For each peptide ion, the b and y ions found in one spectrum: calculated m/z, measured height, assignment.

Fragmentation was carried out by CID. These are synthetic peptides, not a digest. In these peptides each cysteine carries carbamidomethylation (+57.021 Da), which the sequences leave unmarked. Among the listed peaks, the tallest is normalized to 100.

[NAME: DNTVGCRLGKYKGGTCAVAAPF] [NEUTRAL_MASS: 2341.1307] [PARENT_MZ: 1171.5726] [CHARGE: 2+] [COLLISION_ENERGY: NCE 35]
331.1248 : 1 b3
334.1761 : 1 y3
430.1932 : 1 b4
487.2147 : 1 b5
504.2816 : 1 y5
539.7711 : 1 y11++
575.3188 : 1 y6
621.3028 : 1 y12++
696.8563 : 1 b12++
713.8610 : 1 y14++
725.3670 : 1 b13++
735.3494 : 1 y7
753.8777 : 1 b14++
770.4030 : 1 y15++
803.3464 : 2 b7
804.4016 : 1 b15++
848.4536 : 1 y16++
884.4169 : 1 b16++
893.4186 : 1 y9
916.4305 : 3 b8
919.9354 : 4 b17++
928.4689 : 1 y17++
950.4400 : 1 y10
956.9797 : 2 y18++
969.4697 : 13 b18++
973.4520 : 4 b9
1004.9882 : 19 b19++
1006.5139 : 3 y19++
1040.5067 : 100 b20++
1057.0377 : 2 y20++
1078.5350 : 2 y11
1089.0332 : 9 b21++
1101.5470 : 5 b10
1114.0592 : 24 y21++
1241.5983 : 2 y12
1264.6102 : 3 b11
1369.6932 : 1 y13
1392.7052 : 8 b12
1426.7147 : 1 y14
1449.7267 : 1 b13
1506.7482 : 1 b14
1539.7988 : 1 y15
1607.7959 : 1 b15
1695.8999 : 1 y16
1767.8265 : 1 b16
1838.8636 : 1 b17
1855.9305 : 1 y17
1912.9520 : 1 y18
1937.9320 : 1 b18
//

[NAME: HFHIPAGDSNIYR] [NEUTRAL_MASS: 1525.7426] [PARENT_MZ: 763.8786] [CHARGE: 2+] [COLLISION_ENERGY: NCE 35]
285.1346 : 10 b2
338.1823 : 1 y2
352.1874 : 1 b6++
384.1878 : 1 y6++
422.1935 : 4 b3
438.2116 : 1 b8++
448.2170 : 1 y8++
451.2664 : 1 y3
496.7434 : 1 y9++
535.2776 : 22 b4
538.7490 : 1 b10++
553.2855 : 1 y10++
565.3093 : 1 y4
595.2911 : 1 b11++
621.8149 : 7 y11++
632.3303 : 1 b5
652.3413 : 9 y5
676.8228 : 1 b12++
695.3491 : 5 y12++
703.3674 : 1 b6
767.3682 : 1 y6
824.3897 : 2 y7
875.4158 : 4 b8
895.4268 : 1 y8
962.4479 : 1 b9
992.4796 : 100 y9
1076.4908 : 1 b10
1105.5636 : 13 y10
1189.5748 : 1 b11
1242.6226 : 22 y11
1352.6382 : 1 b12
1389.6909 : 1 y12
//

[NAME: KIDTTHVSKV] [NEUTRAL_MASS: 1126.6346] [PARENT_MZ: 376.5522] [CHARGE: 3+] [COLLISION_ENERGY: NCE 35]
118.0863 : 3 y1
167.1103 : 1 y3++
242.1863 : 1 b2
246.1812 : 2 y2
280.1579 : 1 b5++
285.1739 : 19 y5++
333.2133 : 14 y3
335.6978 : 3 y6++
348.6874 : 17 b6++
357.2133 : 9 b3
386.2216 : 18 y7++
398.2216 : 4 b7++
432.2816 : 26 y4
441.7376 : 8 b8++
443.7351 : 47 y8++
458.2609 : 1 b4
500.2771 : 100 y9++
505.7851 : 11 b9++
559.3086 : 4 b5
569.3406 : 4 y5
670.3882 : 1 y6
696.3675 : 3 b6
771.4359 : 2 y7
795.4359 : 2 b7
882.4680 : 2 b8
886.4629 : 1 y8
//

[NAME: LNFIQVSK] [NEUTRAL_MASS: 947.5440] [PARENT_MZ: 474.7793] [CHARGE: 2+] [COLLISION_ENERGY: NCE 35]
147.1128 : 2 y1
228.1343 : 38 b2
234.1448 : 9 y2
287.6816 : 1 y5++
333.2133 : 10 y3
361.2158 : 3 y6++
375.2027 : 22 b3
418.2372 : 2 y7++
461.2718 : 28 y4
488.2867 : 3 b4
574.3559 : 32 y5
616.3453 : 4 b5
715.4138 : 5 b6
721.4243 : 100 y6
802.4457 : 3 b7
835.4672 : 11 y7
//

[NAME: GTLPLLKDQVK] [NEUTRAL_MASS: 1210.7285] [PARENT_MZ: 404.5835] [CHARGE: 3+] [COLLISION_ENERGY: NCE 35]
147.1128 : 1 y1
159.0764 : 10 b2
245.1370 : 1 y4++
246.1812 : 1 y2
272.1605 : 1 b3
309.1845 : 2 y5++
362.2418 : 1 b7++
365.7265 : 1 y6++
369.2133 : 1 b4
374.2398 : 2 y3
419.7553 : 1 b8++
422.2686 : 1 y7++
470.7949 : 32 y8++
482.2973 : 1 b5
489.2667 : 3 y4
527.3370 : 100 y9++
533.3188 : 1 b10++
577.8608 : 2 y10++
595.3813 : 1 b6
617.3617 : 1 y5
723.4763 : 1 b7
730.4457 : 1 y6
838.5033 : 1 b8
843.5298 : 1 y7
//

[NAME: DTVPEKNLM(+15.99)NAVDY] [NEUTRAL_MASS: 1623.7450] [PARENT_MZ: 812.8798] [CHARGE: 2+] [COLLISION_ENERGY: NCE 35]
297.1081 : 8 y2
316.1503 : 3 b3
396.1765 : 4 y3
413.2031 : 1 b4
449.2375 : 1 b8++
467.2137 : 2 y4
542.2457 : 2 b5
542.2606 : 2 y9++
579.7766 : 3 b10++
581.2566 : 4 y5
606.7819 : 14 y10++
615.2952 : 57 b11++
655.3083 : 100 y11++
664.8294 : 59 b12++
670.3406 : 2 b6
704.8425 : 8 y12++
722.3428 : 40 b13++
728.2920 : 6 y6
755.3663 : 2 y13++
784.3835 : 5 b7
841.3760 : 1 y7
897.4677 : 6 b8
955.4189 : 2 y8
1044.5031 : 11 b9
1083.5139 : 2 y9
1158.5459 : 4 b10
1212.5565 : 2 y10
1229.5830 : 13 b11
1309.6093 : 14 y11
1328.6515 : 13 b12
1408.6777 : 1 y12
1443.6785 : 1 b13
//

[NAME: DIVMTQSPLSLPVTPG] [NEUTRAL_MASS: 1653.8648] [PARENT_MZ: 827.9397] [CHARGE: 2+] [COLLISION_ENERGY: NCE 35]
274.1397 : 15 y3
328.1867 : 11 b3
373.2082 : 1 y4
459.2272 : 7 b4
470.2609 : 86 y5
560.2748 : 9 b5
583.3450 : 21 y6
670.3770 : 28 y7
688.3334 : 32 b6
775.3655 : 37 b7
783.4611 : 8 y8
872.4182 : 1 b8
880.5139 : 38 y9
967.5459 : 62 y10
985.5023 : 20 b9
1072.5343 : 15 b10
1095.6045 : 7 y11
1185.6184 : 100 b11
1196.6521 : 17 y12
1282.6711 : 1 b12
1327.6926 : 8 y13
1381.7396 : 23 b13
1426.7610 : 1 y14
1482.7872 : 64 b14
//

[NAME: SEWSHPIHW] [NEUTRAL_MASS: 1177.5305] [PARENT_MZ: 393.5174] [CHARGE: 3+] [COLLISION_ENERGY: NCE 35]
205.0972 : 2 y1
217.0819 : 21 b2
228.1237 : 1 y3++
276.6501 : 3 y4++
314.1297 : 1 b5++
342.1561 : 1 y2
345.1795 : 5 y5++
388.6956 : 1 y6++
403.1612 : 1 b3
455.2401 : 1 y3
481.7352 : 100 y7++
487.7276 : 3 b8++
490.1932 : 1 b4
546.2565 : 3 y8++
552.2929 : 5 y4
627.2521 : 1 b5
689.3518 : 1 y5
776.3839 : 1 y6
837.3890 : 1 b7
//

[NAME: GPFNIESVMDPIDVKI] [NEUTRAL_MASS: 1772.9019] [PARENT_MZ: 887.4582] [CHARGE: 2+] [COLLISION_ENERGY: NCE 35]
260.1969 : 9 y2
302.1499 : 2 b3
359.2653 : 17 y3
416.1928 : 5 b4
474.2922 : 15 y4
515.2861 : 1 y9++
529.2769 : 14 b5
587.3763 : 2 y5
623.3234 : 3 y11++
658.3195 : 10 b6
679.8654 : 2 y12++
684.4291 : 100 y6
736.8869 : 2 y13++
745.3515 : 6 b7
799.4560 : 57 y7
810.4211 : 8 y14++
821.9109 : 36 b15++
844.4199 : 23 b8
930.4965 : 52 y8
975.4604 : 16 b9
1029.5649 : 16 y9
1090.4874 : 62 b10
1116.5969 : 43 y10
1187.5402 : 1 b11
1245.6395 : 54 y11
1300.6241 : 21 b12
1358.7236 : 9 y12
1415.6511 : 25 b13
1472.7665 : 6 y13
1514.7196 : 51 b14
1619.8350 : 1 y14
1642.8146 : 1 b15
//

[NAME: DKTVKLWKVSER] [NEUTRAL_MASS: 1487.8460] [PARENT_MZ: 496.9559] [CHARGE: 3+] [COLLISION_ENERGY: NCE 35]
173.0921 : 1 b3++
175.1190 : 7 y1
196.1004 : 1 y3++
244.1292 : 10 b2
304.1616 : 1 y2
309.6821 : 5 y5++
343.2158 : 1 b6++
345.1768 : 3 b3
391.1936 : 15 y3
402.7218 : 6 y6++
436.2554 : 2 b7++
444.2453 : 5 b4
490.2620 : 34 y4
500.3029 : 1 b8++
523.3113 : 20 y8++
549.8372 : 7 b9++
572.8455 : 37 y9++
618.3569 : 12 y5
623.3693 : 100 y10++
657.8745 : 7 b11++
685.4243 : 2 b6
687.4168 : 1 y11++
804.4363 : 6 y6
871.5036 : 3 b7
917.5203 : 5 y7
999.5986 : 1 b8
1045.6152 : 1 y8
1098.6670 : 1 b9
//